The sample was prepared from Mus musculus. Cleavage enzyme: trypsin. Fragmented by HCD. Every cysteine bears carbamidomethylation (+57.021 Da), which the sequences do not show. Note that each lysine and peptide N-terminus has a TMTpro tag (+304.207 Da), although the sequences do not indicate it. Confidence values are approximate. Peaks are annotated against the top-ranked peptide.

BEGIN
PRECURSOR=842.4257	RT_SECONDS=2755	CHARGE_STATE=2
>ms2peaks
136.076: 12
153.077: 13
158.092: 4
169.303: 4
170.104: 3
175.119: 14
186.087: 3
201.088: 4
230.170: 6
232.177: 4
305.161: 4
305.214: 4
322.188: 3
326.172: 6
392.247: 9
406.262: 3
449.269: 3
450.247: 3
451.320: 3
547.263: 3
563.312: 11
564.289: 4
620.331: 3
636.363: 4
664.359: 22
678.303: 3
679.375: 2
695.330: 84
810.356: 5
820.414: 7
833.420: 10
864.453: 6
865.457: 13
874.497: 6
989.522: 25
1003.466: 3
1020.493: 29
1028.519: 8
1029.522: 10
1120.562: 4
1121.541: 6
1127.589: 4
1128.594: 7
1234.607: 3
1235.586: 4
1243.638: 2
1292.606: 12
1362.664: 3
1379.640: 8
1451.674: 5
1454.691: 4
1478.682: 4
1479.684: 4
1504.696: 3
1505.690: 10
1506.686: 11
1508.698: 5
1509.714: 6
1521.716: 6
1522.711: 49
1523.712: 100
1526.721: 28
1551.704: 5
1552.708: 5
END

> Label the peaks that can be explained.
158.092 [y1-NH3], 175.119 [y1], 305.161 [y2-NH3], 305.214 [intact tag], 322.188 [y2], 326.172 [internal-PLD], 392.247 [b1], 449.269 [b2], 450.247 [y3], 547.263 [y4-NH3], 563.312 [b3], 564.289 [y4], 636.363 [a4], 664.359 [b4], 678.303 [y5-NH3], 695.330 [y5], 810.356 [y6], 833.420 [parent-H2O++], 874.497 [b6], 989.522 [b7], 1003.466 [y8-NH3], 1020.493 [y8], 1120.562 [b8], 1121.541 [y9], 1234.607 [b9], 1235.586 [y10], 1292.606 [y11], 1362.664 [b10]

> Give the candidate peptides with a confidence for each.
SGNTPLDMNQFR (confident, 99%)

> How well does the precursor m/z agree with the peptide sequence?
The m/z should be 842.4258 in theory, so the error is -0.1 ppm.